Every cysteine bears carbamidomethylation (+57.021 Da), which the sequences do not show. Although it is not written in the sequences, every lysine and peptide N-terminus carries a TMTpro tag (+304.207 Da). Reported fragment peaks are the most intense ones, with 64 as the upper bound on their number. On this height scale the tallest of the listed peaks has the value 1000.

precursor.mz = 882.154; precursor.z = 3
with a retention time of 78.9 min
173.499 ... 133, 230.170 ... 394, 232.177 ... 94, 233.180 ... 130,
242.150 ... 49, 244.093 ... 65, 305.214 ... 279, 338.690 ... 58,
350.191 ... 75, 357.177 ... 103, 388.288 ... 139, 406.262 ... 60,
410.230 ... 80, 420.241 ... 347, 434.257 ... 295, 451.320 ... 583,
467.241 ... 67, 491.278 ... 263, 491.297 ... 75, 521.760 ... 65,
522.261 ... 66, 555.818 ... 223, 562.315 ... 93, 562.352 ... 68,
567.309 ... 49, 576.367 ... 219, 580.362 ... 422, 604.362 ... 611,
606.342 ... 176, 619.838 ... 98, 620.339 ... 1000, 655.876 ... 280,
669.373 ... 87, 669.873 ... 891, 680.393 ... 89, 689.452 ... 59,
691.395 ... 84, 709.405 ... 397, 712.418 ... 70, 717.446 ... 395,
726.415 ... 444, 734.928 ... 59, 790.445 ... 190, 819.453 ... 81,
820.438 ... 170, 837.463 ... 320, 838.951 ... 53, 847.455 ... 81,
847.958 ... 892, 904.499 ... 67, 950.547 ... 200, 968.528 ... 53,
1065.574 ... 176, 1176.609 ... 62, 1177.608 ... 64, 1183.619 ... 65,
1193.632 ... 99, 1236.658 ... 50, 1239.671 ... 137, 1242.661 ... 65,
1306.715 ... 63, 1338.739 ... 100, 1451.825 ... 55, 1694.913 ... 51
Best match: DKEEEVIQDIQEEK
Conf.: 0.99
Intensity explained: 64%
Cleavages seen: 12 of 13
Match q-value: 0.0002
Source protein: Erythrocyte membrane protein band 4.1-like 2 (Epb41l2, A0A0G2K162)
Location: 166-179
Observed mass: 2643.440 Da
Residues whose order the peaks leave open: K2-E3
Peak labels: b5²⁺ (620.339); b9²⁺ (847.958); b6²⁺ (669.873); y1 (451.320); b7²⁺ (726.415); y2 (580.362); y3 (709.405); b1 (420.241); y4 (837.463); tag ion (305.214); b4²⁺ (555.818); y5 (950.547); b8²⁺ (790.445); y6 (1065.574); y4-NH3 (820.438); b5 (1239.671); int(IQD) (357.177); b6 (1338.739); y7 (1193.632); y3-H2O (691.395); y4-H2O (819.453); y4-H2O²⁺ (410.230); b3²⁺ (491.297); y2-H2O (562.352); b10²⁺ (904.499); int(QD) (244.093); y7-NH3 13C (1177.608); y8 (1306.715); y7-NH3 (1176.609); b7 (1451.825); b9-H2O²⁺ (838.951); b11²⁺ (968.528); b9 (1694.913); int(IQ) (242.150)

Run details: The sample analysed here came from Rattus norvegicus. Enzyme used for proteolysis: trypsin. Data were collected with HCD fragmentation on Orbitrap Fusion.